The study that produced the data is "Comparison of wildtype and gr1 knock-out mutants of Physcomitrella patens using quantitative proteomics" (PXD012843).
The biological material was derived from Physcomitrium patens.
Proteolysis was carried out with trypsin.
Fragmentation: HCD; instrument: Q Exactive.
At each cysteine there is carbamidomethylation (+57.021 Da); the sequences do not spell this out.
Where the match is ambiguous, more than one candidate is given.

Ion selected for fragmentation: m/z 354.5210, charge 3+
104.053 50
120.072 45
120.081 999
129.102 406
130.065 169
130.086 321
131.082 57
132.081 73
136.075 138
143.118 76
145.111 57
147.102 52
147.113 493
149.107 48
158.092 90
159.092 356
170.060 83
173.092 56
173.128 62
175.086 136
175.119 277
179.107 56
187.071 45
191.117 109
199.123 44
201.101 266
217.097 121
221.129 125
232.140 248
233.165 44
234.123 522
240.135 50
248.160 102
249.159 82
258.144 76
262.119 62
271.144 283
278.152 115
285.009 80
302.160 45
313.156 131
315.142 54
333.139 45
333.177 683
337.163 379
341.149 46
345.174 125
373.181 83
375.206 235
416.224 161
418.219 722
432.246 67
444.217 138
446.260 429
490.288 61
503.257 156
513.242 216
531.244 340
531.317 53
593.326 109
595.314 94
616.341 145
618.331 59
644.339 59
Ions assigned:
- y1+ +R, 175.12
- y2+ +G, 232.14
- y3+ +W, 418.22
- y5+ +SL, 618.33
- b3+ +RES, 373.18
- b4+ +A, 444.22
- b5+ +S, 531.24
- b6+ +L, 644.34
- y1-NH3+, 158.09
- y3-NH3++, 201.10
- b5-H2O+, 513.24
- a4+, 416.22
- a5+, 503.26
- a6+, 616.34
- immonium W, 159.09
Peptide candidates:
1. RESASLWGR [secure]
PTMs: none
Formula: C45H72N16O14
Explained intensity: 30%
Bonds covered: 6 of 8